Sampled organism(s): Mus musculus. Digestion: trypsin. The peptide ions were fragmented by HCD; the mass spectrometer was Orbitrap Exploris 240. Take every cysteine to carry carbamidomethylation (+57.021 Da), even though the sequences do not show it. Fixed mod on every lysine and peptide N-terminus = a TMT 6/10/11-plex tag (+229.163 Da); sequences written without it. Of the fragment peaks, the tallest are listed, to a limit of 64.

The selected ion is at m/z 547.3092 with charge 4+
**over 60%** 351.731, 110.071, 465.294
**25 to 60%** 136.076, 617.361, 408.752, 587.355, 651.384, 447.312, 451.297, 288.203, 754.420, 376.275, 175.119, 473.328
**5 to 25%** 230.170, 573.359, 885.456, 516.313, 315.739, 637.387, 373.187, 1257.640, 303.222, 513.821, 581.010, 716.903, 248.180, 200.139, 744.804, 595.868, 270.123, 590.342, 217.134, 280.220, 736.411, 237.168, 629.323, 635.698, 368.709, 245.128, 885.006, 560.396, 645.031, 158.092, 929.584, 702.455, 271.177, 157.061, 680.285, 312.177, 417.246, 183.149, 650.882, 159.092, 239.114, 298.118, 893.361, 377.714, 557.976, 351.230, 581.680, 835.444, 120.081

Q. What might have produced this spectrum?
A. KN(+0.98)NIPFQMHTVELR (0.99)

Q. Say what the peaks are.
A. 110.071 = Imm-H | 120.081 = Imm-F | 158.092 = y1-NH3 | 175.119 = y1 | 217.134 = internal PF-CO | 230.170 = tag ion | 239.114 = internal HT | 245.128 = internal PF | 271.177 = y2-NH3 | 288.203 = y2 | 351.731 = b2^2 | 368.709 = y6-H2O^2 | 373.187 = internal PFQ | 377.714 = y6^2 | 408.752 = b3^2 | 417.246 = y3 | 465.294 = b4^2 | 513.821 = b5^2 | 516.313 = y4 | 587.355 = b6^2 | 617.361 = y5 | 629.323 = y10^2 | 651.384 = b7^2 | 702.455 = b2 | 716.903 = b8^2 | 736.411 = y6-H2O | 754.420 = y6 | 885.456 = y7 | 929.584 = b4 | 1257.640 = y10

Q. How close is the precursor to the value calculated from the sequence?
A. With a calculated m/z of 547.3094, the error comes to -0.3 ppm.

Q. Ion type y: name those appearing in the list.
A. y1, y2, y3, y4, y5, y6, y7 and y10.